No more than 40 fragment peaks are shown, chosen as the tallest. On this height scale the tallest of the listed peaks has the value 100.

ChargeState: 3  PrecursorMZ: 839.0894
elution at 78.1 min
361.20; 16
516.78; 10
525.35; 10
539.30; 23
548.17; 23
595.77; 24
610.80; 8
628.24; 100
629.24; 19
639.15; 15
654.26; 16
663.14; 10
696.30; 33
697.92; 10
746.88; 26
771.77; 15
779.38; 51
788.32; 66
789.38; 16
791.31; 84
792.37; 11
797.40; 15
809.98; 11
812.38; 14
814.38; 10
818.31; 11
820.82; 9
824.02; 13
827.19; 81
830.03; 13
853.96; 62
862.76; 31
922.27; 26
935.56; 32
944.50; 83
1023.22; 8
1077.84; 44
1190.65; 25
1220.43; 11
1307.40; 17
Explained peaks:
* 361.20 = y3
* 539.30 = b7++
* 595.77 = b8++
* 610.80 = y12-H2O++
* 628.24 = y6
* 629.24 = y6 iso1
* 654.26 = y13-H2O++
* 663.14 = y13++
* 696.30 = b3 or b11++
* 746.88 = b12++
* 788.32 = b13-H2O++
* 791.31 = y7
* 792.37 = y7 iso1
* 797.40 = b13++
* 818.31 = y16++
* 853.96 = b14-H2O++
* 862.76 = b14++
* 922.27 = y8
* 935.56 = b15-H2O++
* 944.50 = b15++
* 1023.22 = y9
* 1077.84 = b18++
* 1190.65 = b8
Proposed sequence: [+304.2071]-DLYANN[-17.0265]VLSGGTTMYPGIADR
Probability correct: 20%
Could also be: [+304.2071]-DLYAN[-17.0265]NVLSGGTTMYPGIADR (confidence 15%)

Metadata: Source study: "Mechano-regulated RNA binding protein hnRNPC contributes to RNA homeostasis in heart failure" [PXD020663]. The biological material was derived from Homo sapiens. The digest was prepared with trypsin. Tandem mass spectra were obtained on Orbitrap Fusion Lumos by means of CID fragmentation. Fragment m/z values are accurate only to about 0.5.